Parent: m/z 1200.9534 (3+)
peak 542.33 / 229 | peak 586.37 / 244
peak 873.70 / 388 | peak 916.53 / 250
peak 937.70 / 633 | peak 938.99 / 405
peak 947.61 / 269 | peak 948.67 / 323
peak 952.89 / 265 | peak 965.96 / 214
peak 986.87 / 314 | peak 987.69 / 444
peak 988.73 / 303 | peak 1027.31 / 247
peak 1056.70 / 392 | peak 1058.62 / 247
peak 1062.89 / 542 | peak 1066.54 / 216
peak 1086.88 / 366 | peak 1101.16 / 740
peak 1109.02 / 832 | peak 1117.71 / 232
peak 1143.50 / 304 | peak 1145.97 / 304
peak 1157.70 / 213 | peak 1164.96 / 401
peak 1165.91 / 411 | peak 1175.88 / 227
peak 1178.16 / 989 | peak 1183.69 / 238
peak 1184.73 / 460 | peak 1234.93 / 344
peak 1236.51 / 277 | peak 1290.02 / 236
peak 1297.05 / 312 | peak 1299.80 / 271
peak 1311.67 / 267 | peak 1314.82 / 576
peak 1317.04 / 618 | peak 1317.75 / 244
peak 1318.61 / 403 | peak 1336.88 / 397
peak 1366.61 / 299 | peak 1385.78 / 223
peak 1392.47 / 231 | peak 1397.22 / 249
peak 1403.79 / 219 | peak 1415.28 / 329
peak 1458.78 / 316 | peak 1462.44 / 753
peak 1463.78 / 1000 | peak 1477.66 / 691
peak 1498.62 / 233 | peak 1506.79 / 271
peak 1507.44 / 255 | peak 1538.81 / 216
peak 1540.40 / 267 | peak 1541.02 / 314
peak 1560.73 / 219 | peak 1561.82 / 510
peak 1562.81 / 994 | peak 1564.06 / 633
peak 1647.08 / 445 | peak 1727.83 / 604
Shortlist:
1) SASEVDAIVEEALAQDVPTIVDVYVDPNAAPLPGK[Label:13C(6)15N(2)], 0.90
Modified residues: a heavy SILAC label on K35; Monoisotopic mass: 3599.8338 Da; Precursor error: +1.3 ppm; Cleavages seen: 10 of 34; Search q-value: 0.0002; Observed mass: 3599.838 Da
Fragment ions: 937.70 [y18++]; 986.87 [y19++]; 987.69 [y10+]; 988.73 [y10+ M+1]; 1086.88 [y11+]; 1109.02 [y21++]; 1183.69 [b12-H2O+]; 1236.51 [y24++]; 1314.82 [b13+]; 1385.78 [b14+]; 1463.78 [y14+]; 1562.81 [y15+]; 1647.08 [b32++]; 1727.83 [b17+]

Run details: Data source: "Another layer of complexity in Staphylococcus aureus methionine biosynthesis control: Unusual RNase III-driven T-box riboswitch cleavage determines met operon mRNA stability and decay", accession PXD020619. Sample: Staphylococcus aureus subsp. aureus str. Newman. Digest: trypsin. The method of fragmentation was CID. Fragment m/z values are accurate only to about 0.5.